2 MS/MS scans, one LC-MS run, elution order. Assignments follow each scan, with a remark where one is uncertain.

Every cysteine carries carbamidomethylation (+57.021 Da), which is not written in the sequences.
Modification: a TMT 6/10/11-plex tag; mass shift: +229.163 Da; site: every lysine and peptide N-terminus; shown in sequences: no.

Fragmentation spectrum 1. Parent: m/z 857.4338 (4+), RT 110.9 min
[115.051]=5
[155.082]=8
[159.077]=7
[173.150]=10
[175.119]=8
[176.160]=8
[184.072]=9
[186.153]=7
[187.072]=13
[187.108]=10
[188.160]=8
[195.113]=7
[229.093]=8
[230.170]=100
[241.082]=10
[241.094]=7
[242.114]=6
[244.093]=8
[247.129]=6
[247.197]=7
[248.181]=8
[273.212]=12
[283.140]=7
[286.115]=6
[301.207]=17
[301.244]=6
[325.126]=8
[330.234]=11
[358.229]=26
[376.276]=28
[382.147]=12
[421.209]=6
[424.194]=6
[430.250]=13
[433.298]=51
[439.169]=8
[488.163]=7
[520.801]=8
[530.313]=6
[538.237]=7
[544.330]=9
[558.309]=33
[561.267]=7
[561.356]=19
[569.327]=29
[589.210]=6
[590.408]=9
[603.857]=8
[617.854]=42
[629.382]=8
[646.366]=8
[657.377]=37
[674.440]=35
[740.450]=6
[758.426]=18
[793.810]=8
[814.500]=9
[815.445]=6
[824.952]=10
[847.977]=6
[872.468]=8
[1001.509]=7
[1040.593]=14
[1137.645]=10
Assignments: 376.276 (y1 +K), 433.298 (y2 +G), 561.356 (y3 +Q), 674.440 (y4 +I), 301.207 (b1 +A), 430.250 (b2 +E), 558.309 (b3 +Q), 657.377 (b4 +V), 758.426 (b5 +T), 815.445 (b6 +G), 872.468 (b7 +G), 1001.509 (b8 +E), 544.330 (y3-NH3), 814.500 (y6-CH4SO), 1040.593 (y8-CH4SO), 1137.645 (y9-CH4SO), 273.212 (a1), 530.313 (a3), 629.382 (a4), 229.093 (internal GGGG), 242.114 (internal SGP), 244.093 (internal GGE), 421.209 (internal PPPE), 230.170 (intact tag)
Interpretation: AEQVTGGEEDALGGGGGGGGVSGPPPEGM[Oxidation]IQGK [90%]

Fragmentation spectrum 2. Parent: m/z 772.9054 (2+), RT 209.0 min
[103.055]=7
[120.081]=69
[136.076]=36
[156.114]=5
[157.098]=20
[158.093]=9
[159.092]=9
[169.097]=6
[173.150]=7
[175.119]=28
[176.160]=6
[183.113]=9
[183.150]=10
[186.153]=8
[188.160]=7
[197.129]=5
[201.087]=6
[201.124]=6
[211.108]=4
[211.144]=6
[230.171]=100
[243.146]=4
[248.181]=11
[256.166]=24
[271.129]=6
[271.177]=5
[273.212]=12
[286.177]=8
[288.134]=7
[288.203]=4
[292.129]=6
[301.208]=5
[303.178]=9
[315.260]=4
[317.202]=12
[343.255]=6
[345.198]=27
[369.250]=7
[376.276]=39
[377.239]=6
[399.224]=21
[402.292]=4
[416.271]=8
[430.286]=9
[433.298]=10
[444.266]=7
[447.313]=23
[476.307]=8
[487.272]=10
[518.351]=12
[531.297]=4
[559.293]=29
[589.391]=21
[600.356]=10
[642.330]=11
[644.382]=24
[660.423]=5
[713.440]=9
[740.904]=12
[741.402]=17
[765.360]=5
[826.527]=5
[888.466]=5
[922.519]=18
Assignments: 175.119 (y1 +R), 288.203 (y2 +I), 345.198 (b1 +D), 444.266 (b2 +V), 559.293 (b3 +D), 158.093 (y1-NH3), 271.177 (y2-NH3), 922.519 (y8-CH4SO), 642.330 (b4-CH4SO), 741.402 (b5-CH4SO), 888.466 (b6-CH4SO), 317.202 (a1), 416.271 (a2), 531.297 (a3), 740.904 (precursor-CH4SO 2+), 120.081 (immonium F), 230.171 (intact tag)
Interpretation: DVDM[Oxidation]VFASFIR [55%]

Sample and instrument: Species sampled: Emiliania huxleyi. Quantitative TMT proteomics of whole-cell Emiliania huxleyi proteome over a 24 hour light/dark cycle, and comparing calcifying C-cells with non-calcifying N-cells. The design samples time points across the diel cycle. Digested with trypsin. Run on Q Exactive HF, fragmented with HCD.